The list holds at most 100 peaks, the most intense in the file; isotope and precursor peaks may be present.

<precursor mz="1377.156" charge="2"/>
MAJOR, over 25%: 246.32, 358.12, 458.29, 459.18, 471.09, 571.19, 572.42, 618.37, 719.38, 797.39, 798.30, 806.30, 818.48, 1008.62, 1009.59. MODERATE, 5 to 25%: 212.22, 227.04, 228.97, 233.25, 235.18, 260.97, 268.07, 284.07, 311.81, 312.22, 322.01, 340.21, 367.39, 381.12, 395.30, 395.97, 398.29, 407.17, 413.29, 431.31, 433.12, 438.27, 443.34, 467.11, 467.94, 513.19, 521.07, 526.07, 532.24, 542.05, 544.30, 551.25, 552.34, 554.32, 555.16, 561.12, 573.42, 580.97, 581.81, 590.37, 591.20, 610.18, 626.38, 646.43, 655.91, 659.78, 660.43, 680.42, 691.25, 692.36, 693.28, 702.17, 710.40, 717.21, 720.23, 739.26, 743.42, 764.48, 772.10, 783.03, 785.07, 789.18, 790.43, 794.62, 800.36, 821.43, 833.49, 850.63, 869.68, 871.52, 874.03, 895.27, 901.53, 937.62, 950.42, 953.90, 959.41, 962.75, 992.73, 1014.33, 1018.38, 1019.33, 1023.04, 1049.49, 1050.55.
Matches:
* TPMEIFVC[+57.0215]AYFMPASPNPELPDVK	90%
Formula: C126H189N27O36S3
Calculated mass: 2752.2951 Da
Matched intensity: 37%
Bonds covered: 10 of 23
Species: Bos taurus
Residues the ladder does not order: T1-E4, C8-A9, Y10-S15, P16-N17, P18-E19, P21-D22, V23-K24
Assigned peaks: b4 at 459.18 | y4 at 458.29 | b5 at 572.42 | y9 at 1008.62 | y7 at 797.39 | y5 at 571.19 | b7 at 818.48 | b6 at 719.38 | y2 at 246.32 | y7 iso1 at 798.30 | y9 iso1 at 1009.59 | a5 at 544.30 | b7-18 at 800.36 | b6 iso1 at 720.23 | a7 at 790.43 | b5-18 or y5-17 at 554.32 | b5 iso1 at 573.42 | b9 at 1049.49 | a4 at 431.31 | b3-18 at 312.22 | a8 at 950.42

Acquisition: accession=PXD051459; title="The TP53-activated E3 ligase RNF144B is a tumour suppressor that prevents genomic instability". Origin (species): Mus musculus. The sample: material: oncogene-expressing (E1A, HRas G12V) mouse embryonic fibroblasts; genotype: control shRNA (Renilla); medium: DMEM with 10% FBS. The proteins underwent trypsin digestion. For these measurements the instrument was Orbitrap Eclipse and fragmentation was done by HCD. Fragment masses are of low resolution, good to about 0.5 m/z.